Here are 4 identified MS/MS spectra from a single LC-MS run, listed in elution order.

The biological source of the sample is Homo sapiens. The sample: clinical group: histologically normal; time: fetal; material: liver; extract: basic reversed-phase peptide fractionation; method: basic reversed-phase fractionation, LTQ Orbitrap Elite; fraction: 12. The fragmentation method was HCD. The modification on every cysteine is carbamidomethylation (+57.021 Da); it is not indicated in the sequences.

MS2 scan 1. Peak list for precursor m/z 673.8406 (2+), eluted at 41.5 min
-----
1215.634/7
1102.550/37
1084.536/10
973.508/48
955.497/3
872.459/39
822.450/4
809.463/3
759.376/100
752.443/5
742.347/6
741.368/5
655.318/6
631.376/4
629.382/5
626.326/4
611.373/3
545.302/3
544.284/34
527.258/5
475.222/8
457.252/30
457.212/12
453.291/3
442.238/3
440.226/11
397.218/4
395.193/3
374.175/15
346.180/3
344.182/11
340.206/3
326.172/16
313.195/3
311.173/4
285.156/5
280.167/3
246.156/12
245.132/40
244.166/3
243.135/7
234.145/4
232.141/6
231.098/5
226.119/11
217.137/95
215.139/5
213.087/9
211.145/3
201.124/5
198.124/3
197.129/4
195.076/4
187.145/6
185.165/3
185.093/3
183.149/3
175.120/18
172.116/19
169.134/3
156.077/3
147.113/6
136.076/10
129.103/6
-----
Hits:
* MLETLSQSPQGR (prob. 0.99)
Molecular formula: C55H95N17O20S
Mass error: +0.5 ppm
Peak assignments:
175.120	y1 +R
232.141	y2 +G
457.252	y4 +PQ
544.284	y5 +S
759.376	y7 +SQ
872.459	y8 +L
973.508	y9 +T
1102.550	y10 +E
1215.634	y11 +L
245.132	b2 +ML
374.175	b3 +E
475.222	b4 +T
440.226	y4-NH3
527.258	y5-NH3
655.318	y6-NH3
741.368	y7-H2O
742.347	y7-NH3
955.497	y9-H2O
1084.536	y10-H2O
457.212	b4-H2O
217.137	a2
346.180	a3
185.093	internal-SP
187.145	internal-TL-CO
197.129	internal-TL-H2O
198.124	internal-PQ-CO
201.124	internal-LS
213.087	internal-ET-H2O
215.139	internal-TL
226.119	internal-PQ
231.098	internal-ET
243.135	internal-LE
326.172	internal-LET-H2O
344.182	internal-LET

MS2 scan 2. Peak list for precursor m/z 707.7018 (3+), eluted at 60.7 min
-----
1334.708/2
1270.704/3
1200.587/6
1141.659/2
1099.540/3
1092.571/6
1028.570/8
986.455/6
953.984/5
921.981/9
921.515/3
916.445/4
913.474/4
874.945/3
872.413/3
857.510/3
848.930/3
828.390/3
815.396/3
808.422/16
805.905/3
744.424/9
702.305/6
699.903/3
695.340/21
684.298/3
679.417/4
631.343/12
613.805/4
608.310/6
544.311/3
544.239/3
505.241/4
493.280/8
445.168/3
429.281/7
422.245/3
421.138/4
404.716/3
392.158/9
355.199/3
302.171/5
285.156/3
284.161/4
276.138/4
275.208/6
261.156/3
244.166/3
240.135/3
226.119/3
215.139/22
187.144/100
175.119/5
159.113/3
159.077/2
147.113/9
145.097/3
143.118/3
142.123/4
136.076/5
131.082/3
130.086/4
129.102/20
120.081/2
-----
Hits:
* TISANGDKEIGNIISDAM[Oxidation]KK (prob. 0.99)
Molecular formula: C88H153N25O33S
Mass error: +2.5 ppm
Peak assignments:
147.113	y1 +K
275.208	y2 +K
422.245	y3 +M[Oxidation]
493.280	y4 +A
608.310	y5 +D
695.340	y6 +S
808.422	y7 +I
404.716	y7^2+
921.515	y8 +I
1092.571	y10 +GN
1334.708	y12 +EI
874.945	y16^2+
953.984	y18^2+ +SA
215.139	b2 +TI
302.171	b3 +S
916.445	b9
1200.587	b12 +IGN
129.102	y1-H2O
130.086	y1-NH3
429.281	y4-CH4SO
544.311	y5-CH4SO
631.343	y6-CH4SO
744.424	y7-CH4SO
857.510	y8-CH4SO
1028.570	y10-CH4SO
1141.659	y11-CH4SO
1270.704	y12-CH4SO
921.981	y18-CH4SO^2+
284.161	b3-H2O
355.199	b4-H2O
805.905	b16-H2O^2+
187.144	a2
131.082	internal-SA-CO
159.077	internal-SA
276.138	internal-M[Oxidation]K
285.156	internal-IGN
421.138	internal-SDAM[Oxidation]

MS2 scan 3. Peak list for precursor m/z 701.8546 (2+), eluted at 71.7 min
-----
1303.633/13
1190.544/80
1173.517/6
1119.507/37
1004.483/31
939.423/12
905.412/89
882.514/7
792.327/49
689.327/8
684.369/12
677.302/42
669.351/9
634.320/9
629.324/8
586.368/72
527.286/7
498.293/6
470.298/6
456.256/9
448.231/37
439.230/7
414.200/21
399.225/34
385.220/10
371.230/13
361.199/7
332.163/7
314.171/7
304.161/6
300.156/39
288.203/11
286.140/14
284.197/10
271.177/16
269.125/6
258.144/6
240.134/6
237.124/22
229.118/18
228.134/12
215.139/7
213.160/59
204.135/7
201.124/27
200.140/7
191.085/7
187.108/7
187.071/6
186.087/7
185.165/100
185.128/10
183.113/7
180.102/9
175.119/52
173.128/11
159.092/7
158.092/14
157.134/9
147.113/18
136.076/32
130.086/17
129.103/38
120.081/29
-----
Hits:
* VLADVIDNDSWR (prob. 0.99)
Molecular formula: C61H95N17O21
Mass error: +4.1 ppm
Peak assignments:
175.119	y1 +R
361.199	y2 +W
448.231	y3 +S
677.302	y5 +ND
792.327	y6 +D
905.412	y7 +I
1004.483	y8 +V
1119.507	y9 +D
1190.544	y10 +A
1303.633	y11 +L
213.160	b2 +VL
284.197	b3 +A
399.225	b4 +D
498.293	b5 +V
158.092	y1-NH3
1173.517	y10-NH3
185.165	a2
371.230	a4
470.298	a5
157.134	internal-LA-CO
185.128	internal-LA
187.071	internal-AD
201.124	internal-ID-CO
229.118	internal-ID
286.140	internal-ADV
300.156	internal-LAD
159.092	imm. W

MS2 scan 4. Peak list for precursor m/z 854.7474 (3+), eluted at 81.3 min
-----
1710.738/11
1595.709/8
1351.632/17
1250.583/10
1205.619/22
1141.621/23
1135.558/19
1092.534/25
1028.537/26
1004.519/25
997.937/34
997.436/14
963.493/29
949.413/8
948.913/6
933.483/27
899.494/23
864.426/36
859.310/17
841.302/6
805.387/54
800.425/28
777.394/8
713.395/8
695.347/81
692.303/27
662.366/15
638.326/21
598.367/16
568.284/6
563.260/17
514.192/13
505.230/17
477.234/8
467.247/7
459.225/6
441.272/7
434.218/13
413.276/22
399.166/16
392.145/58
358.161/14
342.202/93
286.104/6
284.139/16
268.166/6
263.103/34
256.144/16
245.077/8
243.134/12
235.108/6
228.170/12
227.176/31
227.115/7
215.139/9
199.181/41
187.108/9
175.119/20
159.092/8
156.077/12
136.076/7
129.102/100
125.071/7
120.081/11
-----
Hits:
* LLDVKPWDDETDMAKLEECVR (prob. 0.99)
Molecular formula: C110H176N28O38S2
Mass error: +2.4 ppm
Peak assignments:
175.119	y1 +R
434.218	y3 +CV
563.260	y4 +E
692.303	y5 +E
805.387	y6 +L
933.483	y7 +K
467.247	y7^2+
1004.519	y8 +A
1135.558	y9 +M
568.284	y9^2+
1250.583	y10 +D
1351.632	y11 +T
1595.709	y13 +DE
1710.738	y14 +D
948.913	y15^2+ +W
997.436	y16^2+ +P
227.176	b2 +LL
342.202	b3 +D
441.272	b4 +V
199.181	a2
413.276	a4
399.166	internal-PWD
514.192	internal-PWDD
159.092	imm. W
949.413	y15^2+ 13C
997.937	y16^2+ 13C